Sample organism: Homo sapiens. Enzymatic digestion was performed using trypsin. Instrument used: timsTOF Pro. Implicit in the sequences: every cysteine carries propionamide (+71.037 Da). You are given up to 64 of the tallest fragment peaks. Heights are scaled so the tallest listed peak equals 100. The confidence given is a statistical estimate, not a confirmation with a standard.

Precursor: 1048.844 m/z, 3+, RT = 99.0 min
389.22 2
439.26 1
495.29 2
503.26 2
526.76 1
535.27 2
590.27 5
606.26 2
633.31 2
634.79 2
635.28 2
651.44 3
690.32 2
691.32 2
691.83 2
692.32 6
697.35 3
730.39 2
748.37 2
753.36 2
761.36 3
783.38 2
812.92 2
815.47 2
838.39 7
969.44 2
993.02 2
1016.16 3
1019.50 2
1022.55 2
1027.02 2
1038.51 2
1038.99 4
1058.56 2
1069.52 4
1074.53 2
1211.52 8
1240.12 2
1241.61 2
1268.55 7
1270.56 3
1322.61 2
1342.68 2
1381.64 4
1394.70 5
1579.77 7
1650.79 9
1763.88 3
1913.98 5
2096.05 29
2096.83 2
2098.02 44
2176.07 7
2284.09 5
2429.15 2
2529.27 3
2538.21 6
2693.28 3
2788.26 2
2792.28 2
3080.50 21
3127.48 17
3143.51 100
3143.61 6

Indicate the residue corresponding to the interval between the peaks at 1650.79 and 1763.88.
A gap of 113.09 fits leucine or isoleucine (L/I), residue mass 113.08.

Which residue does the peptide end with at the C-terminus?
Arginine, symbol R.

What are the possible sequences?
LLEM(ox)NLMHAPQVADAILGNQMFTHYDR
Certainty: 0.98
Next best: none

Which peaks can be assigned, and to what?
439.26 b(4)-64
503.26 b(4)
526.76 b(9)-17(2+)
535.27 b(9)(2+)
590.27 y(4)
606.26 y(9)(2+)
634.79 y(10)(2+)
635.28 y(10)(2+) 13C
691.32 y(5)
697.35 b(12)(2+)
730.39 b(6)
783.38 y(13)(2+)
838.39 y(6)
969.44 y(7)
1038.51 y(18)(2+)
1069.52 b(9)
1211.52 y(9)
1268.55 y(10)
1381.64 y(11)
1579.77 b(14)
1650.79 b(15)
1763.88 b(16)
2176.07 b(20)
2284.09 y(20)
2538.21 b(23)-17